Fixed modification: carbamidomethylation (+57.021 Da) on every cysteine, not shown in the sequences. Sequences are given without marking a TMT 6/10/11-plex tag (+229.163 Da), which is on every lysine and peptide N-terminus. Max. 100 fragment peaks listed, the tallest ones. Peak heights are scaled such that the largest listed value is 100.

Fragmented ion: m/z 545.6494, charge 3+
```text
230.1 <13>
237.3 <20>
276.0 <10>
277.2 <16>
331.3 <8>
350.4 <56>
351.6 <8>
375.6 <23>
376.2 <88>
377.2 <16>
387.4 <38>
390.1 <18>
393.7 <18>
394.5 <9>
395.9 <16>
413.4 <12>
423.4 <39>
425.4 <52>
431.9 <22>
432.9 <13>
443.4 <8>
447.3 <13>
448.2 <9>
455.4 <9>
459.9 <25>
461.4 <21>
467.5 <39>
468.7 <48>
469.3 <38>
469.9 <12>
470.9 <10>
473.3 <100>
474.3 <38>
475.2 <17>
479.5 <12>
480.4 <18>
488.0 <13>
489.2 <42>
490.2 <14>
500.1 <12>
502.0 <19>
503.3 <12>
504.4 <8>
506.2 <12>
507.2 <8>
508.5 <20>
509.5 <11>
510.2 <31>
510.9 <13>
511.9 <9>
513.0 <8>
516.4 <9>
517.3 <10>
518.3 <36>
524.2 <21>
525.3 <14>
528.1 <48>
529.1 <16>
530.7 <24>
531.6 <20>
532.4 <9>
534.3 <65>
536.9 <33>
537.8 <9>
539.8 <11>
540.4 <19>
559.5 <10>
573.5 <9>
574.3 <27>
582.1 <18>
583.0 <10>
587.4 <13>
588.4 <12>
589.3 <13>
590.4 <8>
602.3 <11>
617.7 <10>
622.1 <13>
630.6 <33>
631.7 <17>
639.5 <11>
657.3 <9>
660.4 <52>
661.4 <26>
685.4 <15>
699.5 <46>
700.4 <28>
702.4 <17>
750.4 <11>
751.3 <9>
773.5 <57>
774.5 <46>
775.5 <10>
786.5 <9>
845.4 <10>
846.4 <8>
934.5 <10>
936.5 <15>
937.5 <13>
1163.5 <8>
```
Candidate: VFLALCDNPK - 99%
Formula: C69[13C]8H125N15[15N]2O19S
Theoretical neutral mass: 1633.9267 Da
Mass error: -0.2 ppm
Intensity explained: 27%
Cleavages seen: 7 of 9
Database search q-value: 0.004
Source protein: Protein unc-45 homolog B (Unc45b, Q8CGY6)
Protein positions: 656-665
Taxon: Mus musculus
Marked peaks: y1 at 376.2 | y1 13C at 377.2 | b5^2+ at 387.4 | y5^2+ at 431.9 | b6^2+ at 467.5 | y2 at 473.3 | y2 13C at 474.3 | parent-H2O^3+ at 539.8 | y3 at 587.4 | b3 at 589.3 | b9^2+ at 630.6 | b4 at 660.4 | b4 13C at 661.4 | y4-NH3 at 685.4 | y4 at 702.4 | b5 at 773.5

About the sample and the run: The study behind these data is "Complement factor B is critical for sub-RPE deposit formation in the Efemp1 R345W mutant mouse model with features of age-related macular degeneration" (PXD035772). The specimen is from Mus musculus. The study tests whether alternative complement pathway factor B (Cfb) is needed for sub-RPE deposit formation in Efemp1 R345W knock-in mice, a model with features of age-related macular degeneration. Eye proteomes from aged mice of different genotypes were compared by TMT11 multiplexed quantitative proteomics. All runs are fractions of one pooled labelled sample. Proteins were subjected to digestion with trypsin. Setup: Orbitrap Fusion Lumos, CID. Fragment masses are of low resolution, good to about 0.5 m/z.